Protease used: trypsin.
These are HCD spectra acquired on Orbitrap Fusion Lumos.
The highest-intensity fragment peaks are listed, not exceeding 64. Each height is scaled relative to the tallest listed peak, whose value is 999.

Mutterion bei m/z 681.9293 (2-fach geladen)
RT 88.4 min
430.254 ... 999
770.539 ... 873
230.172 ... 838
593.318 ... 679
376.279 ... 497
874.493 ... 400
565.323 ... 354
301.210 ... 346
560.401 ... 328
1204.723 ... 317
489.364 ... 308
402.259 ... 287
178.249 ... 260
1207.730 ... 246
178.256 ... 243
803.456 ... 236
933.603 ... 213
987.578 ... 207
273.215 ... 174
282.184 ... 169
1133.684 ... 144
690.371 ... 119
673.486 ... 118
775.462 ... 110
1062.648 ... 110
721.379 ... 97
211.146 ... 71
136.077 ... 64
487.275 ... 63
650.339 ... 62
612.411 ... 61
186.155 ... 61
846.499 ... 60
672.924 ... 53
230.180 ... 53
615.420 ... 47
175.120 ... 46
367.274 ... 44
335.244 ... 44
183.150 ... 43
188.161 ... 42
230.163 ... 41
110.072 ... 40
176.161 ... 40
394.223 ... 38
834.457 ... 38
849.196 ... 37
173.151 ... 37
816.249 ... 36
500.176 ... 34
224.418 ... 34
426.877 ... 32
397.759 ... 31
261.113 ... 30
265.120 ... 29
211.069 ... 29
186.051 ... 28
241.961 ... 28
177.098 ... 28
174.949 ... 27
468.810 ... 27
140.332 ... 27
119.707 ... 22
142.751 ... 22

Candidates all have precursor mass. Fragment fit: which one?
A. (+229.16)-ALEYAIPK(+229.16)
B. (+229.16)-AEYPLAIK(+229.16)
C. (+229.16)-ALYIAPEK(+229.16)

Final answer: B, (+229.16)-AEYPLAIK(+229.16).

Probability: 99%
Assigned peaks:
430.25: b2
770.54: y5
230.17: intact tag
593.32: b3
376.28: y1
874.49: b6
565.32: a3
301.21: b1
560.40: y3
489.36: y2
402.26: a2
803.46: b5
933.60: y6
987.58: b7
273.22: a1
282.18: internal-PLA
690.37: b4
673.49: y4
775.46: a5
1062.65: y7
211.15: internal-PL
136.08: Imm-Y
846.50: a6
672.92: parent-18(2+)
183.15: internal-PL-28